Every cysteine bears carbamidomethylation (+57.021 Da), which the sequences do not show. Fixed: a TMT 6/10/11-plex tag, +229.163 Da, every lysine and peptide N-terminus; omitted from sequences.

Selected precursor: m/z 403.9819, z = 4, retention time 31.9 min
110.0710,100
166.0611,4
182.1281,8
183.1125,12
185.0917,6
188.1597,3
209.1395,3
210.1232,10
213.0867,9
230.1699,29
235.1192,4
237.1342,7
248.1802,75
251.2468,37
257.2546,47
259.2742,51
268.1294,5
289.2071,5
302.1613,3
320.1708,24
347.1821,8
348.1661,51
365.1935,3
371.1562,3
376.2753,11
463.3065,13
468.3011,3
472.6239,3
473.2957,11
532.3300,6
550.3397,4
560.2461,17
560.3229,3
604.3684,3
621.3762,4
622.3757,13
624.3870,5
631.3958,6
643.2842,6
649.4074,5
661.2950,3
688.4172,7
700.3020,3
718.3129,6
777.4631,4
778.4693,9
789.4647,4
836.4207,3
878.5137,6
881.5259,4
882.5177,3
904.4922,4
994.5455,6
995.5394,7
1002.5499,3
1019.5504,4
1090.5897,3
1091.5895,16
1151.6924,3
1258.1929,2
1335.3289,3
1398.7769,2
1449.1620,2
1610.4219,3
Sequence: QVHPDTGVSSK
ID confidence: 99%
Elemental formula: C64[13C]8H119N17[15N]2O22; Calculated monoisotopic mass: 1611.8986 Da; Error: -0.1 ppm; Share of listed intensity explained: 27%; Backbone bonds with an ion: 5 of 10
Peak annotations:
110.0710,100 = imm H
166.0611,4 = n/a
182.1281,8 = n/a
183.1125,12 = n/a
185.0917,6 = n/a
188.1597,3 = n/a
209.1395,3 = n/a
210.1232,10 = n/a
213.0867,9 = n/a
230.1699,29 = cleaved tag
235.1192,4 = n/a
237.1342,7 = n/a
248.1802,75 = n/a
251.2468,37 = n/a
257.2546,47 = n/a
259.2742,51 = n/a
268.1294,5 = n/a
289.2071,5 = n/a
302.1613,3 = n/a
320.1708,24 = n/a
347.1821,8 = n/a
348.1661,51 = n/a
365.1935,3 = n/a
371.1562,3 = PDTG internal
376.2753,11 = y1
463.3065,13 = y2
468.3011,3 = n/a
472.6239,3 = n/a
473.2957,11 = n/a
532.3300,6 = y3-H2O
550.3397,4 = y3
560.2461,17 = n/a
560.3229,3 = n/a
604.3684,3 = n/a
621.3762,4 = n/a
622.3757,13 = n/a
624.3870,5 = n/a
631.3958,6 = y4-H2O
643.2842,6 = n/a
649.4074,5 = y4
661.2950,3 = n/a
688.4172,7 = y5-H2O
700.3020,3 = n/a
718.3129,6 = n/a
777.4631,4 = n/a
778.4693,9 = n/a
789.4647,4 = y6-H2O
836.4207,3 = n/a
878.5137,6 = n/a
881.5259,4 = n/a
882.5177,3 = n/a
904.4922,4 = y7-H2O
994.5455,6 = n/a
995.5394,7 = n/a
1002.5499,3 = n/a
1019.5504,4 = y8
1090.5897,3 = n/a
1091.5895,16 = n/a
1151.6924,3 = n/a
1258.1929,2 = n/a
1335.3289,3 = n/a
1398.7769,2 = n/a
1449.1620,2 = n/a
1610.4219,3 = n/a

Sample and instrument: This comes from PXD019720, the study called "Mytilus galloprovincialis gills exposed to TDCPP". In terms of species, the sample is from Mytilus galloprovincialis. Proteins were subjected to digestion with trypsin. Mass spectrometer used: LTQ Orbitrap Elite.